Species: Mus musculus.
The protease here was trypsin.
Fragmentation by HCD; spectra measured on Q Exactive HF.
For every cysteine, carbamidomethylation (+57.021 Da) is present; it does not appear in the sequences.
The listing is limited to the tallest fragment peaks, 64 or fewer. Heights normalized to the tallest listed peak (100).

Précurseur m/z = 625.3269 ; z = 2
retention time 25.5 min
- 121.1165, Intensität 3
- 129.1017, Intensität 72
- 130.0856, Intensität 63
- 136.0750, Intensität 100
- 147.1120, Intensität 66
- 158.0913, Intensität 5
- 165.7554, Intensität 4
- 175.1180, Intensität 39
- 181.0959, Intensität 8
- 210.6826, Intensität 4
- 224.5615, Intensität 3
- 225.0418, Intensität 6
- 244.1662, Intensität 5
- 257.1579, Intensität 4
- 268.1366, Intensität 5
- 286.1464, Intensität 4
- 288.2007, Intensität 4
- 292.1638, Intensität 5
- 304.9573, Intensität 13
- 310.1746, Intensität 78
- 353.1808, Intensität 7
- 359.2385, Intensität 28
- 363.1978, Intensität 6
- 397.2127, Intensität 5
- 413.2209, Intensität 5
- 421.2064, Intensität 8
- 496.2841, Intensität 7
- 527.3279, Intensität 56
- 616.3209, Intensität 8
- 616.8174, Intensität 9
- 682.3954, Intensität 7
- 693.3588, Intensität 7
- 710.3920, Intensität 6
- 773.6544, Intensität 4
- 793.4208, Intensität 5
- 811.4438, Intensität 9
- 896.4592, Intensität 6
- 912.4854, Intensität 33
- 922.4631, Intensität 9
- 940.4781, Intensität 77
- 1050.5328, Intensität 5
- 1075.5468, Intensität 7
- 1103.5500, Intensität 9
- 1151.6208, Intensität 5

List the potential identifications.
QQRPSLTEYK
Chance of being right: 99%
Lower-ranked matches: nothing close

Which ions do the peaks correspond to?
{"y1": 147.1120, "y2": 310.1746, "b3": 413.2209, "b6": 710.3920, "b7": 811.4438, "b8": 940.4781, "b9": 1103.5500, "y1-H2O": 129.1017, "y1-NH3": 130.0856, "y2-H2O": 292.1638, "y3-H2O": 421.2064, "b6-NH3": 693.3588, "b7-H2O": 793.4208, "b7-H2O^2": 397.2127, "b8-H2O": 922.4631, "a6": 682.3954, "a8": 912.4854, "a9": 1075.5468, "p-H2O^2": 616.3209, "p-NH3^2": 616.8174, "Y immonium": 136.0750}

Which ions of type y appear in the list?
y1 and y2.

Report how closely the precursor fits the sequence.
Using the theoretical m/z of 625.3304, one obtains an error of -5.6 ppm.